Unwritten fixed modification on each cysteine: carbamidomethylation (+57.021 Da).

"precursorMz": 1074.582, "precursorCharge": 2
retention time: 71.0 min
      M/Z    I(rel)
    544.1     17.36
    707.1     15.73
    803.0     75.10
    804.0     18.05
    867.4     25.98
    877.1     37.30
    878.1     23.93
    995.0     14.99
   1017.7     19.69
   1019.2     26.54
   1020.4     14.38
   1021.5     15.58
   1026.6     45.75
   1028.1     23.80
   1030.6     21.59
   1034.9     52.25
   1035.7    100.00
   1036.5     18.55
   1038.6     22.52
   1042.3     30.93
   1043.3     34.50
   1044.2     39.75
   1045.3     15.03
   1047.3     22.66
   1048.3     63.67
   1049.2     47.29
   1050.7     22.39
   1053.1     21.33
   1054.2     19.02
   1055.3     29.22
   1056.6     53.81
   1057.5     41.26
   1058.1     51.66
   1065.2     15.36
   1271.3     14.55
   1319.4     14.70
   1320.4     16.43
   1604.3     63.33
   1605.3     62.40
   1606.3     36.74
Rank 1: TTLVEPTSGNTGIGLAFIAASK, high, 90%
Formula: C95H158N24O32; Calculated mass: 2147.1474 Da; Matched intensity: 20%; Observed mass: 2147.149 Da; Stretches of unproven order: T1-V4, P6-S8, G9-T11, G12-I13, G14-L15, A16-K22
Annotated peaks: b(5) (544.1); y(7) (707.1); y(17) 2+ (803.0); y(18) 2+ (867.4); y(9) (877.1); y(9) isotope (878.1); y(11) (1047.3); prec-H2O 2+ (1065.2); b(13) (1271.3); y(14) (1319.4)

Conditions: The protein sample was treated with trypsin for digestion. Precursors were fragmented using CID. Fragment m/z values are accurate only to about 0.5.